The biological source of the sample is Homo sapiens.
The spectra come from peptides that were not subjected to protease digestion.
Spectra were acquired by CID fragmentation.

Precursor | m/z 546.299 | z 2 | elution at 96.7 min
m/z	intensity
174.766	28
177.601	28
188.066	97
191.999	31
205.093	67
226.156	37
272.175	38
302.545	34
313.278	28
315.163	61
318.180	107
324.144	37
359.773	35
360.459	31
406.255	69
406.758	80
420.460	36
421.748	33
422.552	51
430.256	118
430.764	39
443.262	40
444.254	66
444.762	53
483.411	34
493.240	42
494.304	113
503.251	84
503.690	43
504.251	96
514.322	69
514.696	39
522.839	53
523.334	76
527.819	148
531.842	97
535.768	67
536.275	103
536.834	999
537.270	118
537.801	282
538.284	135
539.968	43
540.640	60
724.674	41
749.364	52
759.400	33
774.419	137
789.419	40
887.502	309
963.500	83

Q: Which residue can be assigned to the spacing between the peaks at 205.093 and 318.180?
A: The gap amounts to 113.087; the matching residue is leucine or isoleucine (L/I) at residue mass 113.084.

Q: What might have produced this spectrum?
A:
#1 KADKVTMLW	98%

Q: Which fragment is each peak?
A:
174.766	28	unassigned
177.601	28	unassigned
188.066	97	unassigned
191.999	31	unassigned
205.093	67	y1
226.156	37	unassigned
272.175	38	unassigned
302.545	34	unassigned
313.278	28	unassigned
315.163	61	b3
318.180	107	y2
324.144	37	unassigned
359.773	35	unassigned
360.459	31	unassigned
406.255	69	unassigned
406.758	80	unassigned
420.460	36	unassigned
421.748	33	unassigned
422.552	51	unassigned
430.256	118	unassigned
430.764	39	unassigned
443.262	40	b4
444.254	66	b8^2
444.762	53	unassigned
483.411	34	unassigned
493.240	42	unassigned
494.304	113	unassigned
503.251	84	unassigned
503.690	43	unassigned
504.251	96	unassigned
514.322	69	unassigned
514.696	39	unassigned
522.839	53	unassigned
523.334	76	unassigned
527.819	148	unassigned
531.842	97	unassigned
535.768	67	unassigned
536.275	103	unassigned
536.834	999	unassigned
537.270	118	unassigned
537.801	282	unassigned
538.284	135	unassigned
539.968	43	unassigned
540.640	60	unassigned
724.674	41	unassigned
749.364	52	unassigned
759.400	33	unassigned
774.419	137	b7
789.419	40	unassigned
887.502	309	b8
963.500	83	y8

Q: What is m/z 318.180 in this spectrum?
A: The peak at m/z 318.180 belongs to y2, i.e. the last 2 residues (LW), charge 1+.